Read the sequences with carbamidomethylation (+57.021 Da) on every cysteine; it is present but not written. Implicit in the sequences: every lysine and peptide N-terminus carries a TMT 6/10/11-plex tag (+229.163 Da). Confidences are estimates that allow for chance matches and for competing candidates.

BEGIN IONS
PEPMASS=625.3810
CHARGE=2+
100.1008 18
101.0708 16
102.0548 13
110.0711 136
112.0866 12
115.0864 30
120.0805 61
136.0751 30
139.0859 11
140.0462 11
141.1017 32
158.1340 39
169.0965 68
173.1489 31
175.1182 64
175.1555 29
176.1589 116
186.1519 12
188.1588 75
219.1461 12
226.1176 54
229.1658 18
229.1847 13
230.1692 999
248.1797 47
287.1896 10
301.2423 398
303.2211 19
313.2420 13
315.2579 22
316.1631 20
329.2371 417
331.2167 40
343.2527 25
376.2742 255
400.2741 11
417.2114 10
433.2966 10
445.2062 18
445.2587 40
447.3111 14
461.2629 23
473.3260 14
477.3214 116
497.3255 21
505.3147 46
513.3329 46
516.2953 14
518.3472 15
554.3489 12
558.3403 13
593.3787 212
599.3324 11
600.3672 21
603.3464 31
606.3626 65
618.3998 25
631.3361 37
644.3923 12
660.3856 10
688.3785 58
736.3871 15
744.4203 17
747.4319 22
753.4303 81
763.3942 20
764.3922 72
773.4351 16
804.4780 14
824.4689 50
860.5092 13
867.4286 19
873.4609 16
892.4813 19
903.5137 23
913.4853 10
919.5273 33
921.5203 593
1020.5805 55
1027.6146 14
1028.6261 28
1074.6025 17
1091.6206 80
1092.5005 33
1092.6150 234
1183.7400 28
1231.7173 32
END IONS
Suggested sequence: VPAFETK
Posterior probability: 99%
Also possible: none close
Monoisotopic mass: 1248.7484 Da
Share of listed intensity explained: 57%
Bonds covered: 6 of 6
Protein match: Elongation factor 1-gamma (NEMVEDRAFT_v1g178546, A7RIW1)
Neutral mass: 1248.747 Da
Residues the ladder does not order: none
Matched peaks: {"102.05": "imm(E)", "120.08": "imm(F)", "230.17": "tag ion", "301.24": "a1", "316.16": "PAF internal", "329.24": "b1", "376.27": "y1", "445.21": "PAFE internal", "461.26": "y6++", "477.32": "y2", "497.33": "b3", "606.36": "y3", "644.39": "b4", "753.43": "y4", "773.44": "b5", "824.47": "y5", "903.51": "y6-H2O", "921.52": "y6"}

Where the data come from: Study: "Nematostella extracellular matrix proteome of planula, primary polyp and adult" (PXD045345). Sample origin: Nematostella vectensis. Recorded for this sample: material: decellularized mesoglea (extracellular matrix). Proteins were proteolysed with trypsin. The measurements were made on Q Exactive.